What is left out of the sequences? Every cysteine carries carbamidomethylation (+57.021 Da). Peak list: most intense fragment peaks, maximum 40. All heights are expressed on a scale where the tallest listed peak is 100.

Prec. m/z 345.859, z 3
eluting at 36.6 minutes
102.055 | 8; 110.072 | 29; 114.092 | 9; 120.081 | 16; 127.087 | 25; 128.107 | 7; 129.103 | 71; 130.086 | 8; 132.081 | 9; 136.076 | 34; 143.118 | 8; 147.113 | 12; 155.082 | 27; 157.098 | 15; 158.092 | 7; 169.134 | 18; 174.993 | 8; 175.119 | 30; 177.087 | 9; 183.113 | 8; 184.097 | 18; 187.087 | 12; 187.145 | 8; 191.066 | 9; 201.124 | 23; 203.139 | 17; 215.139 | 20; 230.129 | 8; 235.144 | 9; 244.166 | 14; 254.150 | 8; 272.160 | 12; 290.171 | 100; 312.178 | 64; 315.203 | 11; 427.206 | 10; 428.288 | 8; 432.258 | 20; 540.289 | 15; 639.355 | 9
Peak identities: 175.119 is y1 | 312.178 is y2 | 427.206 is y3 | 540.289 is y4 | 639.355 is y5 | 158.092 is y1-NH3 | 215.139 is a2 | 272.160 is a3 | 254.150 is GPV internal | 102.055 is imm(E) | 110.072 is imm(H)
Peptide matches:
1. LEGPVLDHR (99%)
Modifications: none
Calculated mass: 1034.5509 Da
Explained intensity: 28%
Bond coverage: 5 of 8
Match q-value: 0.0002
Source protein: Complement component C8 beta chain (C8B, A0A3Q2LBD1)
Neutral mass: 1034.555 Da

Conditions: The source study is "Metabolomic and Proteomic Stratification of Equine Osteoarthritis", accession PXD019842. Species sampled: Equus caballus. Conditions of this sample: material: synovial fluid; extract: ProteoMiner depleted. The peptides come from proteins digested with trypsin. Mass spectrometer used: Q Exactive.